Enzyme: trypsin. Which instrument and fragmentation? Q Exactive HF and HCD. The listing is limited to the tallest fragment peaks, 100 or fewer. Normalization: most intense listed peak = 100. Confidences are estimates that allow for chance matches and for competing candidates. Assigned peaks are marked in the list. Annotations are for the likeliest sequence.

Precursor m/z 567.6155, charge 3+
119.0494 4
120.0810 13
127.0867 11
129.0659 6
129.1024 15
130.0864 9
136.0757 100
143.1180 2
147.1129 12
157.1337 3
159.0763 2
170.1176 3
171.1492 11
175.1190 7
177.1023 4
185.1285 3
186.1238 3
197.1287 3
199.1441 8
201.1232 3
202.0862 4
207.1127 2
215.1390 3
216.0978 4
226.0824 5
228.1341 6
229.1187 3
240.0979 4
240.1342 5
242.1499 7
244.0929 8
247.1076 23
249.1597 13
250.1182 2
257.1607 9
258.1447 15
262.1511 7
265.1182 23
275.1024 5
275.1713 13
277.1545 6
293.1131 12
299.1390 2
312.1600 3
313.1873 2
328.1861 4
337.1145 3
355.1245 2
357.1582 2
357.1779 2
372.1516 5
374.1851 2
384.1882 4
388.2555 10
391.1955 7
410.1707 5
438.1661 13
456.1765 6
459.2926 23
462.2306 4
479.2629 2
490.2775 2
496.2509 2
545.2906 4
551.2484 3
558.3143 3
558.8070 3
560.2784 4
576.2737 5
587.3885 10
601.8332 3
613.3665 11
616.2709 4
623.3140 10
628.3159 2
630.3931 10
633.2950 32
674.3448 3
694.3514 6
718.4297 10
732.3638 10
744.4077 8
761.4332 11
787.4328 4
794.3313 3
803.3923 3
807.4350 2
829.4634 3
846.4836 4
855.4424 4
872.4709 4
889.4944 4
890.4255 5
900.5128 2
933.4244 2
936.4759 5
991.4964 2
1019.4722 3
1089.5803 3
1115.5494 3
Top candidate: none found